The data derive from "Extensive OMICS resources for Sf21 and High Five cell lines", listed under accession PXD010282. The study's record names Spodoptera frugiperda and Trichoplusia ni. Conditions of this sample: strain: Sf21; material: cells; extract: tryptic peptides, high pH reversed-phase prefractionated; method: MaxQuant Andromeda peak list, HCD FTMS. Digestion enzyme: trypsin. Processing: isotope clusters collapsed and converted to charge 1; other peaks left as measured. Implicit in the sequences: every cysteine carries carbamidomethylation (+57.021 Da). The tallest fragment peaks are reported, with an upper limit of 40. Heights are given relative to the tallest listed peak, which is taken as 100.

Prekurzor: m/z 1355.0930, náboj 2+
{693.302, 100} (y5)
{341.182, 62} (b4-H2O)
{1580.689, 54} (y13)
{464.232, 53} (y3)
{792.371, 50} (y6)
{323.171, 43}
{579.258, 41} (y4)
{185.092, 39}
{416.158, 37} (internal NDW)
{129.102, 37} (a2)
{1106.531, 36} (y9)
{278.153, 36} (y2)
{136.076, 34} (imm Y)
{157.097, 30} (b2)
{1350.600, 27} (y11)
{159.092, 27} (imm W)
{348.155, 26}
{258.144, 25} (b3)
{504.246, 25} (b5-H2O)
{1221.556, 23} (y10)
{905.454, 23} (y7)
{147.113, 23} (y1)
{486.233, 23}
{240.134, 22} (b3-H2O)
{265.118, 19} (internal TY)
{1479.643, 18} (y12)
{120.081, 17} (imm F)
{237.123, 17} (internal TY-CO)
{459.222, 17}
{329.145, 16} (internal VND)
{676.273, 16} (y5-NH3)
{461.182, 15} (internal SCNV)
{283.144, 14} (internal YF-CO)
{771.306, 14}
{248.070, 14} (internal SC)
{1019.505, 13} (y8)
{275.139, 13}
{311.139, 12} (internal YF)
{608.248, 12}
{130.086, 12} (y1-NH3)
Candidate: GVTTYFSCNVTEEDSNLVNDWMK, 99%
Precursor error: -0.7 ppm | Intensity explained: 84% | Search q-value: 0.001 | Observed mass: 2708.171 Da